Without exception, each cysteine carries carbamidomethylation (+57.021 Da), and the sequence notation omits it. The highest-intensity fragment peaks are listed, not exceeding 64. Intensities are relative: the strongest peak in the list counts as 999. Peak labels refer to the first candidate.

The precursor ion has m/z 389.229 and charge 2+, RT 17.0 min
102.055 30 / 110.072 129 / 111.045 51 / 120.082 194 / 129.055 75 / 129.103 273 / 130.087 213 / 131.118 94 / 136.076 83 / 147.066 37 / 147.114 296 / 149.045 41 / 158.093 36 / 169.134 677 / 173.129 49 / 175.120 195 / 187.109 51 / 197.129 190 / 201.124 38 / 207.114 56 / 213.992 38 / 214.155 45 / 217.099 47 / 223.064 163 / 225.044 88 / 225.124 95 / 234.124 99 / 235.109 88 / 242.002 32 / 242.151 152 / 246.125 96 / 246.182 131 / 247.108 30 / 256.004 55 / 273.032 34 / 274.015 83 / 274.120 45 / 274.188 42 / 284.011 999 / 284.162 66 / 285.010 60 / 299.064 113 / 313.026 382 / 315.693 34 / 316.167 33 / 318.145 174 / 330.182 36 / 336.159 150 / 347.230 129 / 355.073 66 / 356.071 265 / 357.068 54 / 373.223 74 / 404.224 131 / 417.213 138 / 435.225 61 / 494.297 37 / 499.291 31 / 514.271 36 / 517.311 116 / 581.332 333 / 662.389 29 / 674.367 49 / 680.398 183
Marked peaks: 147.114 [y1], 246.182 [y2], 347.230 [y3], 494.297 [y4], 581.332 [y5], 680.398 [y6], 197.129 [b2], 284.162 [b3], 129.103 [y1-H2O], 130.087 [y1-NH3], 662.389 [y6-H2O], 514.271 [b5-H2O], 169.134 [a2], 318.145 [SFT-H2O internal], 336.159 [SFT internal], 435.225 [VSFT internal], 120.082 [immonium F]
Proposed peptide: PVSFTVK
Certainty: firm
Theoretical neutral mass: 776.4432 Da; Intensity explained: 40%; Backbone bonds with an ion: 6 of 6; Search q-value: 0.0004; Source protein: Cathelicidin antimicrobial peptide (CAMP, P49913); Protein positions: 76-82; Organism: Homo sapiens; Order not fixed by the main ion series: none

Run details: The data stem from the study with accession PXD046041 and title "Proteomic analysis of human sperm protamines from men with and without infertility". Sample organism: Homo sapiens. Hypotonic sperm lysis, reduction/alkylation, HCl acid extraction and TCA precipitation of protamines; SDS-PAGE protamine 1/2 bands digested with trypsin, chymotrypsin or elastase; nanoLC C18 30 min gradient, Orbitrap Fusion Lumos data-dependent MS/MS. Sample details: material: sperm; extract: acid-extracted protamines, gel bands of protamine 1 and 2. Protein cleavage by trypsin. Data were collected on Orbitrap Fusion Lumos.